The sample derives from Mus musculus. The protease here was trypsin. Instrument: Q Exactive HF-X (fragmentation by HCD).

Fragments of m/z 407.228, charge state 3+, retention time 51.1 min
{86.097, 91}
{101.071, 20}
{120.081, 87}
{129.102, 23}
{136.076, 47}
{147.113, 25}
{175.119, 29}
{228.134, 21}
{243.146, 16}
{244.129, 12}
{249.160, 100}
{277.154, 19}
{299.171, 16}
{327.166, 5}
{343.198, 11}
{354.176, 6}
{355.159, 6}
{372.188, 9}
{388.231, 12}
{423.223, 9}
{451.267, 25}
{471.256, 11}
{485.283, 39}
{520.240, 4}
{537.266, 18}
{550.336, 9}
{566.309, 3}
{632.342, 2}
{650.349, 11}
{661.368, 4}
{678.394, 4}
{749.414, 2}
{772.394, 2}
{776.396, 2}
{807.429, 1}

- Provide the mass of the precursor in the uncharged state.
  Computed: 1218.662 Da. Method: (m/z − 1.00728) × 3.

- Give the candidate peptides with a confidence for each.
  VQSGVVINFEK
Estimated confidence: 99%

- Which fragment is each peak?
  147.113: y1 +K, 423.223: y3 +FE, 537.266: y4 +N, 650.349: y5 +I, 749.414: y6 +V, 228.134: b2 +VQ, 372.188: b4 +SG, 471.256: b5 +V, 129.102: y1-H2O, 520.240: y4-NH3, 632.342: y5-H2O, 354.176: b4-H2O, 355.159: b4-NH3, 244.129: int SGV, 343.198: int SGVV, 86.097: immonium L/I, 101.071: immonium Q, 120.081: immonium F
Apparently also in the isolation window: VAQLEQVYIR/3 at m/z 406.90, with 175.119: y1, 299.171: b3, 451.267: y3, 550.336: y4, 678.394: y5